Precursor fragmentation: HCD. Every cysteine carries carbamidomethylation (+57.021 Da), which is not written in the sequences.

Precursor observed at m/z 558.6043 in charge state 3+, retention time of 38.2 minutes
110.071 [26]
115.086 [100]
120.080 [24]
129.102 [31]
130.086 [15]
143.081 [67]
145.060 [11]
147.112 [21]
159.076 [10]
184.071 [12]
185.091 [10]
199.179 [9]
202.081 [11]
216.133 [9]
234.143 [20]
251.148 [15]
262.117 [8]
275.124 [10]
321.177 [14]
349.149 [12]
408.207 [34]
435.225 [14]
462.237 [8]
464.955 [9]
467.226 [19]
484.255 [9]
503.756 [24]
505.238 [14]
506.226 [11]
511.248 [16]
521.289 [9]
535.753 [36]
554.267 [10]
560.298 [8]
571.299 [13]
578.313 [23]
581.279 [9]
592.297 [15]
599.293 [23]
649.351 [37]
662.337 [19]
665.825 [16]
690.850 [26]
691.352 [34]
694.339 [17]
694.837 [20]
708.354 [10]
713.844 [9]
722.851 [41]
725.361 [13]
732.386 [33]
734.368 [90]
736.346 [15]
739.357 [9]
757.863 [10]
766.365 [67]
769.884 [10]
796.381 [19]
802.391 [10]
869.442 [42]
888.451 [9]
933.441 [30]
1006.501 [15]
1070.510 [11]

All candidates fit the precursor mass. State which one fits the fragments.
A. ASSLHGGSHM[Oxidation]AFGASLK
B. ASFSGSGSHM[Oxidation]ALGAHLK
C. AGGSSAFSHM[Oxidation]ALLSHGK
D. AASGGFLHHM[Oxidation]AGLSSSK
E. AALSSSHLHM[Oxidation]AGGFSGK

(D)
b and y ions that find a matching peak: 2 for A, 2 for B, 1 for C, 18 for D and 3 for E.

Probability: 99%
Identified fragments: imm. H at 110.071, a2 at 115.086, imm. F at 120.080, y1-H2O at 129.102, y1-NH3 at 130.086, b2 at 143.081, int SG at 145.060, y1 at 147.112, int AS at 159.076, int SGG-H2O at 184.071, int SGG at 202.081, y2-H2O at 216.133, y2 at 234.143, int LH at 251.148, int GGF at 262.117, int HH at 275.124, y3 at 321.177, int SGGF at 349.149, y4 at 408.207, y9-CH4SO++ at 435.225, y9++ at 467.226, y10-CH4SO++ at 503.756, y15+++ at 511.248, y5 at 521.289, y10++ at 535.753, y6-H2O at 560.298, y6 at 578.313, y11++ at 592.297, y7 at 649.351, y13-CH4SO++ at 662.337, y12++ at 665.825, y14-CH4SO++ at 690.850, y14-CH4SO++ iso1 at 691.352, y13++ at 694.339, y13++ iso1 at 694.837, y14-H2O++ at 713.844, y14++ at 722.851, y8-CH4SO at 732.386, y15-CH4SO++ at 734.368, y15-NH3++ at 757.863, y15++ at 766.365, y8 at 796.381, y9-CH4SO at 869.442, y9 at 933.441, y10-CH4SO at 1006.501, y10 at 1070.510